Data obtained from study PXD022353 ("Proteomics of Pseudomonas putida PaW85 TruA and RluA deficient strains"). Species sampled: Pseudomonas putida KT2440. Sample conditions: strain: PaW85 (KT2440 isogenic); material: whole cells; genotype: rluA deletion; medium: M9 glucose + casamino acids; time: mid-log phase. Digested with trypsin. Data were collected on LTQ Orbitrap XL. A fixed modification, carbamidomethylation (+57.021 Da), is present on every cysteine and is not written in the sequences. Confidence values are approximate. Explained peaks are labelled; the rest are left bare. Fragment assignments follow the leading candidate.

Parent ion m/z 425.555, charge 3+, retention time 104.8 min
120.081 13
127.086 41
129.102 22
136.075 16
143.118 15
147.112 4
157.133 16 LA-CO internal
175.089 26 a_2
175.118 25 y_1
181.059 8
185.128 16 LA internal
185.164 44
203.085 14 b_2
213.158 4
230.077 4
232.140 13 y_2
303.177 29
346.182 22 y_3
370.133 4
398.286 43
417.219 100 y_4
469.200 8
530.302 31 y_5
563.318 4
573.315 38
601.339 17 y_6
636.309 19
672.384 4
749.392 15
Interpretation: AMLAASEAIANGR [99%]
Calculated mass: 1273.6449 Da | Explained intensity: 46% | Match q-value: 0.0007 | From protein: N-carbamoyl-beta-alanine amidohydrolase/allantoine amidohydrolase 2 (hyuC, Q88FQ3) | Species: Pseudomonas putida | Precursor neutral mass: 1273.643 Da